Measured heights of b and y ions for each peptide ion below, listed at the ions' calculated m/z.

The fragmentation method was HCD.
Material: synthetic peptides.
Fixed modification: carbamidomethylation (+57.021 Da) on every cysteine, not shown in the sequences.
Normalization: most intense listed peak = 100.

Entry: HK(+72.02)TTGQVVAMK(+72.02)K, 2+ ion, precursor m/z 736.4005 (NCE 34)
147.113 / 34 y1
338.182 / 100 b2
347.229 / 82 y2
363.182 / 8 b6++
412.717 / 15 b7++
439.230 / 16 b3
478.269 / 31 y3
549.307 / 42 y4
648.375 / 22 y5
725.358 / 26 b6
747.443 / 12 y6
824.426 / 41 b7
923.495 / 24 b8
932.523 / 8 y8
994.532 / 30 b9
1033.571 / 21 y9
1125.572 / 22 b10
1134.619 / 78 y10
1334.735 / 29 y11

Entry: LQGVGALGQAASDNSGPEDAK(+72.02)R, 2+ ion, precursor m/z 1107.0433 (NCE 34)
175.119 / 49 y1
242.150 / 51 b2
299.171 / 78 b3
375.235 / 10 y2
398.240 / 24 b4
446.272 / 100 y3
526.298 / 10 b6
561.299 / 24 y4
787.394 / 22 y6
844.416 / 37 y7
931.448 / 35 y8
1045.491 / 85 y9
1160.518 / 21 y10
1247.550 / 62 y11
1318.587 / 60 y12
1389.624 / 55 y13
1517.683 / 11 y14
1574.704 / 80 y15
1687.788 / 24 y16
1758.825 / 11 y17
1815.847 / 24 y18

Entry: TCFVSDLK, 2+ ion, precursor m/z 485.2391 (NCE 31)
147.113 / 35 y1
260.197 / 74 y2
262.086 / 60 b2
281.166 / 1 y5++
375.224 / 9 y3
409.154 / 12 b3
434.715 / 16 y7++
462.256 / 33 y4
508.222 / 2 b4
561.324 / 38 y5
708.393 / 100 y6
710.281 / 1 b6
868.423 / 16 y7

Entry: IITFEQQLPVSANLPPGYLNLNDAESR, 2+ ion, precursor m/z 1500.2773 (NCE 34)
175.119 / 14 y1
227.175 / 6 b2
262.151 / 18 y2
328.223 / 11 b3
391.194 / 7 y3
462.231 / 26 y4
577.258 / 7 y5
604.334 / 7 b5
691.301 / 8 y6
732.393 / 12 b6
804.385 / 5 y7
860.451 / 25 b7
918.428 / 10 y8
973.535 / 17 b8
1031.512 / 9 y9
1251.596 / 8 y11
1348.649 / 23 y12
1445.702 / 100 y13
1558.786 / 11 y14
1672.829 / 7 y15
1830.898 / 9 y17

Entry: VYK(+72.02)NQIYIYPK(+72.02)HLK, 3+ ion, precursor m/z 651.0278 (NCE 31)
147.113 / 42 y1
260.197 / 7 y2
263.139 / 8 b2
289.153 / 8 b4++
347.716 / 24 y5++
353.182 / 12 b5++
397.256 / 34 y3
409.724 / 5 b6++
429.248 / 14 y6++
463.255 / 26 b3
491.256 / 4 b7++
567.321 / 1 y8++
577.298 / 11 b4
597.372 / 10 y4
694.425 / 100 y5
705.357 / 28 b5
818.441 / 28 b6
844.972 / 3 y12++
846.443 / 1 b12++
857.488 / 55 y6
926.504 / 1 y13++
970.572 / 24 y7
981.504 / 7 b7
1094.588 / 1 b8
1133.635 / 48 y8
1246.719 / 7 y9
1374.778 / 1 y10
1488.821 / 1 y11

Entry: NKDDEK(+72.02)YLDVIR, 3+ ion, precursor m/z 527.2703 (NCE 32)
175.119 / 57 y1
194.139 / 2 y3++
243.145 / 18 b2
288.203 / 15 y2
308.195 / 3 y5++
387.271 / 34 y3
401.682 / 14 b6++
473.199 / 8 b4
489.785 / 1 y7++
502.298 / 100 y4
602.242 / 11 b5
615.382 / 100 y5
703.346 / 2 b11++
733.380 / 6 y11++
778.446 / 53 y6
802.358 / 27 b6
965.421 / 12 b7
1078.505 / 1 b8

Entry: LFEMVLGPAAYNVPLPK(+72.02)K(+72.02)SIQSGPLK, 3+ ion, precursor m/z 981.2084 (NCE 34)
147.113 / 10 y1
261.160 / 16 b2
357.250 / 5 y3
390.202 / 26 b3
414.271 / 13 y4
501.303 / 18 y5
515.301 / 2 y9++
521.243 / 13 b4
615.359 / 5 y10++
620.311 / 14 b5
629.362 / 12 y6
663.885 / 91 y11++
720.427 / 3 y12++
733.395 / 5 b6
742.446 / 9 y7
768.953 / 8 y13++
790.417 / 6 b7
818.488 / 2 y14++
829.478 / 30 y8
958.507 / 3 b9
1029.594 / 28 y9
1229.710 / 9 y10
1306.650 / 6 b12
1326.763 / 100 y11
1405.718 / 5 b13
1439.847 / 8 y12
1536.900 / 75 y13
1635.968 / 3 y14

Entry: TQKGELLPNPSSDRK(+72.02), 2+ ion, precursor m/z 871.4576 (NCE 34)
230.114 / 8 b2
375.235 / 27 y2
490.262 / 5 y3
544.273 / 5 b5
577.294 / 9 y4
1078.589 / 23 b10
1165.621 / 44 b11
1252.653 / 100 b12

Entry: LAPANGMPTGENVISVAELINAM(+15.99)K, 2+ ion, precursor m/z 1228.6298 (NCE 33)
147.113 / 33 y1
185.128 / 21 b2
282.181 / 20 b3
294.148 / 46 y2
365.185 / 40 y3
479.228 / 100 y4
592.312 / 40 y5
705.396 / 25 y6
834.439 / 30 y7
905.476 / 44 y8
1091.577 / 77 y10
1204.661 / 48 y11
1801.936 / 24 y17

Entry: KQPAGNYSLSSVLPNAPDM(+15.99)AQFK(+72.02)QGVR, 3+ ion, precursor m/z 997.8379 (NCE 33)
175.119 / 60 y1
331.209 / 18 y3
459.267 / 22 y4
659.383 / 16 y5
682.835 / 28 y11++
718.354 / 9 y12++
806.452 / 22 y6
823.901 / 27 y14++
846.410 / 16 b8
934.510 / 27 y7
959.495 / 10 b9
1005.548 / 30 y8
1232.627 / 25 b12
1267.610 / 17 y10
1345.711 / 35 b13
1364.663 / 100 y11
1435.700 / 7 y12
1646.796 / 28 y14

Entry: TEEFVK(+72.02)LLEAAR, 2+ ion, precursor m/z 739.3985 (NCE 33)
175.119 / 51 y1
231.098 / 62 b2
246.156 / 8 y2
317.193 / 12 y3
360.140 / 38 b3
446.236 / 23 y4
507.209 / 12 b4
559.320 / 36 y5
672.404 / 56 y6
872.520 / 100 y7
971.588 / 52 y8
1118.657 / 40 y9
1232.641 / 10 b10
1247.699 / 42 y10

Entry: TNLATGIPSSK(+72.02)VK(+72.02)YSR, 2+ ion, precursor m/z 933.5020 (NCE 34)
175.119 / 6 y1
216.098 / 16 b2
262.151 / 1 y2
329.182 / 11 b3
400.219 / 3 b4
425.214 / 2 y3
501.267 / 1 b5
558.288 / 4 b6
598.320 / 1 y9++
625.330 / 3 y4
671.372 / 1 b7
724.399 / 2 y5
924.515 / 1 y6
1011.547 / 2 y7
1098.579 / 3 y8
1195.632 / 100 y9
1308.716 / 3 y10
1365.737 / 13 y11
1466.785 / 12 y12
1537.822 / 5 y13

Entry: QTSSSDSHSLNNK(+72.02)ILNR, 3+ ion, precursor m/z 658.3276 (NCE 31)
175.119 / 100 y1
230.114 / 14 b2
289.162 / 24 y2
402.246 / 53 y3
404.178 / 1 b4
515.330 / 66 y4
640.857 / 38 y10++
684.373 / 26 y11++
715.446 / 14 y5
741.887 / 14 y12++
828.919 / 13 y14++
829.489 / 10 y6
872.435 / 24 y15++
943.532 / 23 y7
1056.616 / 18 y8
1143.648 / 29 y9
1144.487 / 1 b11
1258.529 / 21 b12